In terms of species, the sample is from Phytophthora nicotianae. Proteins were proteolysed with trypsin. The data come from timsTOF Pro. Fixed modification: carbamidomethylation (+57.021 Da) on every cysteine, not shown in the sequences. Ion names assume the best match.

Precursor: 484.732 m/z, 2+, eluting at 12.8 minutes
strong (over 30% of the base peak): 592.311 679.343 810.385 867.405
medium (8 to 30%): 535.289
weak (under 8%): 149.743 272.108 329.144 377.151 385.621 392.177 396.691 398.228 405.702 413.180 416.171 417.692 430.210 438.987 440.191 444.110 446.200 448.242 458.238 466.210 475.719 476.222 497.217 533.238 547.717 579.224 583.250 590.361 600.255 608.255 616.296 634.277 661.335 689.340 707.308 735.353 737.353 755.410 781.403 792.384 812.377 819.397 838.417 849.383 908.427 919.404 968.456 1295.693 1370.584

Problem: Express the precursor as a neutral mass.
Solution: Take the m/z, subtract 1.00728, multiply what remains by 2, and you get 967.449 Da.

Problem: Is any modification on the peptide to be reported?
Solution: No modification to report.

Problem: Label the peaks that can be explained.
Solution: b3-H2O (272.108), internal SGPS (329.144), b4 (377.151), y8-H2O²⁺ (396.691), prec-NH3²⁺ (476.222), y5 (535.289), y6 (592.311), y7-H2O (661.335), y7 (679.343), y8 (810.385), y9 (867.405), prec (968.456)

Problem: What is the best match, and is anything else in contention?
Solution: TGMSGPSFGK - 0.99

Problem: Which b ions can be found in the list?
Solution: b4.